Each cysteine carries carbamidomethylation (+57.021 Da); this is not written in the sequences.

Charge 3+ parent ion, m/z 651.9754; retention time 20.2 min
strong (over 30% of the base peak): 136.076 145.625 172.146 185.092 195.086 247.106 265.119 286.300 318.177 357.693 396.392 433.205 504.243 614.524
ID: EYM(+15.99)TGPTHGIHPLAN(+0.98)GGGK
ID confidence: 0.50
Alternatives: none found
Explained peaks: 136.076 [Imm-Y], 195.086 [internal HG], 265.119 [a2], 318.177 [y4], 357.693 [y8(2+)], 433.205 [y5], 504.243 [y6]

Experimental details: The digesting enzyme was trypsin. Fragmented using HCD.